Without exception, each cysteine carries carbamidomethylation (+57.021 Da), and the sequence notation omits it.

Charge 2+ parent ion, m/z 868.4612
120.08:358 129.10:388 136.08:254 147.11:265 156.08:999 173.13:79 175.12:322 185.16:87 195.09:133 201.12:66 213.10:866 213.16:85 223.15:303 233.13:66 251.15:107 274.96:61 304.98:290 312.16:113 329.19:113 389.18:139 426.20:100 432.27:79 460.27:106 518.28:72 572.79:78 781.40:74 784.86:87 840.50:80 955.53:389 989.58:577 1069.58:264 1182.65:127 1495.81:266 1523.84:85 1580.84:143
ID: RFGVPVIADGGIQNVGH [99%]
Molecular formula: C77H122N24O22 | Theoretical neutral mass: 1734.9166 Da | Mass error: -5.0 ppm | Intensity explained: 54% | Backbone bonds with an ion: 9 of 16 | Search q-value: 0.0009 | Protein: Inosine-5'-monophosphate dehydrogenase 2 (Impdh2, P24547) | Taxon: Mus musculus | Observed mass: 1734.908 Da | Peptide ends: one end was not made by the enzyme | Stretches of unproven order: R1-V4, P5-A8
Annotated peaks: 120.08 (imm(F)) | 156.08 (y_1+) | 185.16 (int. VI-CO) | 195.09 (y_2-H2O+) | 213.10 (y_2+) | 213.16 (int. VI) | 312.16 (y_3+) | 426.20 (y_4+) | 432.27 (a_4+) | 460.27 (b_4+) | 781.40 (y_8+) | 840.50 (b_8+) | 955.53 (b_9+) | 1069.58 (b_11+) | 1182.65 (b_12+) | 1523.84 (b_15+) | 1580.84 (b_16+)

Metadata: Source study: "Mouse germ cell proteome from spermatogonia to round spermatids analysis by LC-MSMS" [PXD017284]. In terms of species, the sample is from Mus musculus. Sample details: material: male germ cells; fraction: fraction 4. Digestion protease: trypsin. Spectra were recorded on Q Exactive HF using HCD fragmentation.